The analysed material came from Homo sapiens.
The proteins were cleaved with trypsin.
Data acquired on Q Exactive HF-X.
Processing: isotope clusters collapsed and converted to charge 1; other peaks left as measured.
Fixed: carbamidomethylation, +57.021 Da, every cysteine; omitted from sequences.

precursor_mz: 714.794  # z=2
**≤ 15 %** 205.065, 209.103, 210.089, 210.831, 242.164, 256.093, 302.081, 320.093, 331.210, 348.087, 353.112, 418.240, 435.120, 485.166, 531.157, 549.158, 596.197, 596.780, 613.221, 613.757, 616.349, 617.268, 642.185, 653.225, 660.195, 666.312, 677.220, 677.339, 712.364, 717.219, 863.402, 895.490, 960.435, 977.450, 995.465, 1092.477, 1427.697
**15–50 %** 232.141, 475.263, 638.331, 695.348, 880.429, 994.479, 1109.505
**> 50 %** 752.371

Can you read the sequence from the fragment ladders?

The precursor sits at m/z 714.794 with charge 2+, so the neutral mass is 1427.573 Da.

From a start of water plus a proton (19.018), the y ions read from the C-terminal end:
y2 232.141: +213.123 = a gap that fits G + R, or N + V (order open)
y3 331.210: +99.069 = V
y4 418.240: +87.030 = S
y5 475.263: +57.023 = G
y6 638.331: +163.068 = Y
y7 695.348: +57.017 = G
y8 752.371: +57.023 = G
y9 880.429: +128.058 = Q
y10 994.479: +114.050 = N
y11 1109.505: +115.026 = D
The last y ion falls 319.08 short of MH+, which corresponds to residues not identified by this step

Reading from the N-terminal end, the b series starts at a proton (1.007):
b ion 320.093: +319.086 = residues not identified by this step
b ion 435.120: +115.027 = D
b ion 549.158: +114.038 = N
b ion 677.220: +128.062 = Q

Putting the steps together: <319.086>DNQGGYGSV<213.123>. This is not a full sequence.

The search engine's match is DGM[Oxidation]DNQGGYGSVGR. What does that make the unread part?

The gap of 319.086 is DGM[Oxidation], calculated 319.084.
The gap of 213.123 is GR, calculated 213.123.
Peptide mass: 1427.574 Da (calculated).

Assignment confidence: 0.99
Labelled peaks: y8 752.371, y5 475.263, y11 1109.505, y9 880.429, y7 695.348, y2 232.141, y10 994.479, y6 638.331, y9-NH3 863.402, b3 320.093, y3 331.210, y4 418.240, b4 435.120, y10-NH3 977.450, y11-NH3 1092.477, b3-H2O 302.081, b6-NH3 660.195, b3-CH4SO 256.093, b6 677.220, b5 549.158, b5-H2O 531.157, b5-CH4SO 485.166, b7-NH3 717.219, b6-CH4SO 613.221, y7-H2O 677.339, internal GM[Oxidation] 205.065